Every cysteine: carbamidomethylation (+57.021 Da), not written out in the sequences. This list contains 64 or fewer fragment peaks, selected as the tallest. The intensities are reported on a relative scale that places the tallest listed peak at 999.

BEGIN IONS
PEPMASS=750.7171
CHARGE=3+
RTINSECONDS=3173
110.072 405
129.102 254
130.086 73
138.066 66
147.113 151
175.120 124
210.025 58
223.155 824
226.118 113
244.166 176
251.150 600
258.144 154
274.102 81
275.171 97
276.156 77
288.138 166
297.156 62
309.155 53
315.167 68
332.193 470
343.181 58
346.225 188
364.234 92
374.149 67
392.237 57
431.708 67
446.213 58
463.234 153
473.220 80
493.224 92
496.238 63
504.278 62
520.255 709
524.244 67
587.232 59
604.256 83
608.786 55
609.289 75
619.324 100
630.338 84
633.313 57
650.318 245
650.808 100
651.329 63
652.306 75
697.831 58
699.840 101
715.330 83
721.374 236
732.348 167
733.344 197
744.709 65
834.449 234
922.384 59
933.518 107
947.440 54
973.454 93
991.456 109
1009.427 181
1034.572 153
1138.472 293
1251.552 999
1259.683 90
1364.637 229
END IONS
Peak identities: 147.113 y1 +K, 276.156 y2 +E, 721.374 y7, 834.449 y8 +I, 933.518 y9 +V, 1034.572 y10 +T, 1259.683 y12 +PQ, 630.338 y12++, 274.102 b3 +ASD, 524.244 b5 +LH, 652.306 b6 +Q, 991.456 b9 +THT, 496.238 b9++, 608.786 b11++ +PQ, 129.102 y1-H2O, 130.086 y1-NH3, 258.144 y2-H2O, 633.313 y6-NH3, 973.454 b9-H2O, 650.318 b12-H2O++, 650.808 b12-NH3++, 699.840 b13-H2O++, 744.709 prec-H2O+++, 110.072 imm H, 609.289 b11++ 13C
Ranked matches:
#1 ASDLHQTHTPQTVIASSTVEK (prob. 0.99)
Mods: none
Molecular formula: C95H156N28O35
Theoretical neutral mass: 2249.1288 Da
Precursor error: +0.3 ppm
Intensity explained: 31%
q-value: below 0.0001
Protein: Beta-lactamase-related domain-containing protein (DPMN_111499, A0A9D4QP30)
Residues: 300-320
Precursor neutral mass: 2249.129 Da
Order not shown by the fragments: A1-D3, L4-H5, T7-T9, P10-Q11, A15-V19

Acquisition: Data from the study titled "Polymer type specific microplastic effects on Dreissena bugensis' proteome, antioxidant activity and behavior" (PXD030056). The sample was sourced from Dreissena rostriformis bugensis. Sample conditions: material: digestive gland. enzyme=trypsin. Analysis was carried out on Q Exactive HF-X.